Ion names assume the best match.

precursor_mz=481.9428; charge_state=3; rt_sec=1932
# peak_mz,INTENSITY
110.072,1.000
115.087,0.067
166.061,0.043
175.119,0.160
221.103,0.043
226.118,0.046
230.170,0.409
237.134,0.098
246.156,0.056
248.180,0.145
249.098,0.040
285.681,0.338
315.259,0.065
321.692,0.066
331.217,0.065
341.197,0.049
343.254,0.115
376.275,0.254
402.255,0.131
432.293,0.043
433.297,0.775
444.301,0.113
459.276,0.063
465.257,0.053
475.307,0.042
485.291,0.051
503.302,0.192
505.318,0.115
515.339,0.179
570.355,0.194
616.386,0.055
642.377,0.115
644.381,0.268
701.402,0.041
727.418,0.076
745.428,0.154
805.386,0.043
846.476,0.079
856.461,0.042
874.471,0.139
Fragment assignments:
  110.072 imm. H
  230.170 cleaved tag
  285.681 y3 2+
  315.259 a1
  341.197 y4-H2O 2+
  343.254 b1
  376.275 y1
  433.297 y2
  444.301 b2
  515.339 b3
  570.355 y3
  616.386 a4
  644.381 b4
  727.418 b5-H2O
  745.428 b5
  846.476 a6
  856.461 b6-H2O
  874.471 b6
Peptide: (+229.16)-ITAETEHGK(+229.16)
Reliability: secure
Other contenders: nothing close
Chemical formula: C57[13C]8H108N14[15N]2O20 | Monoisotopic mass: 1442.8135 Da | Precursor error: -4.8 ppm | Matched intensity: 71% | Bond coverage: 8 of 8 | Taxon: Equus caballus | Measured neutral mass: 1442.807 Da | Stretches of unproven order: none

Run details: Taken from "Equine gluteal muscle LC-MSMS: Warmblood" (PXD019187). The sample derives from Equus caballus. The sample: strain: Warmblood; material: gluteus medius muscle; mixed groups: myofibrillar myopathy and control horses in one TMT10 set; extract: RIPA buffer protein extract, tryptic peptides. enzyme=trypsin. The instrument in this experiment was Q Exactive HF.